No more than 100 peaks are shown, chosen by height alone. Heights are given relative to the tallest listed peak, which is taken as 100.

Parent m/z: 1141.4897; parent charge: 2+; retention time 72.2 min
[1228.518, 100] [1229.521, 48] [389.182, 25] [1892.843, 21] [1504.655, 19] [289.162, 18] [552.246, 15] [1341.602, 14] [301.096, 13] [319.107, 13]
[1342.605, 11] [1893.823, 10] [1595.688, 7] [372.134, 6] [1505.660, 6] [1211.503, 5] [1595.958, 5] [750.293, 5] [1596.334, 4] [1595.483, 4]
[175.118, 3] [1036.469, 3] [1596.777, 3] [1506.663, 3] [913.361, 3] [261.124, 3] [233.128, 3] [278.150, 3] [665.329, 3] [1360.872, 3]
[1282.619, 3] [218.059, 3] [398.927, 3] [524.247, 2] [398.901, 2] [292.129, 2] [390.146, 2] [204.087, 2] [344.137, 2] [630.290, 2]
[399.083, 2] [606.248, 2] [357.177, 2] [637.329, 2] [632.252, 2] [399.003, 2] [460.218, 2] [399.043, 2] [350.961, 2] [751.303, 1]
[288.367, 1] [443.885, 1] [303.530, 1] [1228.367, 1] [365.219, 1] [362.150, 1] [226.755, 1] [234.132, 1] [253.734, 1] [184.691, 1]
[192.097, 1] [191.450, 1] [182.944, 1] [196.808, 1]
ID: C[+57.0215]GTAPYQYIPFAYWC[+57.0215]DGGR 0.99
Elemental formula: C104H140N26O29S2
Calculated monoisotopic mass: 2280.9721 Da
Precursor mass error: -3.2 ppm
Matched intensity: 81%
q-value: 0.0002
Neutral mass: 2280.965 Da
Fragment ions:
* 175.118 = y1
* 218.059 = b2
* 233.128 = PY-CO internal
* 234.132 = PY-CO internal M+1
* 261.124 = PY internal
* 289.162 = y3
* 292.129 = YQ internal
* 301.096 = b3-H2O
* 319.107 = b3
* 362.150 = a4
* 372.134 = b4-H2O
* 389.182 = PYQ internal
* 390.146 = b4
* 460.218 = APYQ internal
* 552.246 = PYQY internal
* 606.248 = y10-NH3^2
* 632.252 = b6-H2O
* 665.329 = PYQYI internal
* 750.293 = y6
* 751.303 = y6 M+1
* 913.361 = y7
* 1211.503 = y10-NH3
* 1228.518 = y10
* 1229.521 = y10 M+1
* 1341.602 = y11
* 1342.605 = y11 M+1
* 1504.655 = y12
* 1505.660 = y12 M+1
* 1506.663 = y12 M+2
* 1892.843 = y15

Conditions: Taxon: Schistosoma mansoni. Sample conditions: material: esophageal fragment; time: adult, 45 days after mouse infection. The sample was digested using trypsin.